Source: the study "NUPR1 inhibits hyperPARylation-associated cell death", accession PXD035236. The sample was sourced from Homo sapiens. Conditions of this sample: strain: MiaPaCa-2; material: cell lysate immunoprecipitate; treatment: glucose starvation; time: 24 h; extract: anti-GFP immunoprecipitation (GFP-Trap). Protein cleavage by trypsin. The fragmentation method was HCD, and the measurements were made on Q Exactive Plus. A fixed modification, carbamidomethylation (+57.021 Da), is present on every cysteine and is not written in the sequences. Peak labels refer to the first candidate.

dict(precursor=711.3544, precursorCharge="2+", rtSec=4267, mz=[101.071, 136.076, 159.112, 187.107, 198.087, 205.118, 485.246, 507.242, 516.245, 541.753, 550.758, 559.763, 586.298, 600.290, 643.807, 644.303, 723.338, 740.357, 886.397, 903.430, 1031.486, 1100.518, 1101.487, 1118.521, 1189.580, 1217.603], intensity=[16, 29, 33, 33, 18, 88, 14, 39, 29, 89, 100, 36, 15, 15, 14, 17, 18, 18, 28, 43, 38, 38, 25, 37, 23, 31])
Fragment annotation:
mz,ion
205.118,y2
485.246,b4
903.430,b8
1031.486,b9
516.245,b9^2+
1118.521,b10
559.763,b10^2+
187.107,y2-18
723.338,b7-17
886.397,b8-17
507.242,b9-18^2+
1100.518,b10-18
1101.487,b10-17
550.758,b10-18^2+
600.290,b11-18^2+
643.807,b12-18^2+
644.303,b12-17^2+
101.071,a1
136.076,Y immonium
Ranked matches:
#1 QAERPASYQSVSV: high
Modifications: none; Formula: C60H96N18O22; Monoisotopic mass: 1420.6947 Da; Precursor error: -0.3 ppm; Intensity explained: 74%; Cleavages seen: 5 of 12; Protein match: Serine racemase (SRR, Q9GZT4); Protein positions: 328-340; Organism: Homo sapiens; Observed mass: 1420.694 Da; Order taken from the database: Q1-R4, P5-Y8, S12-V13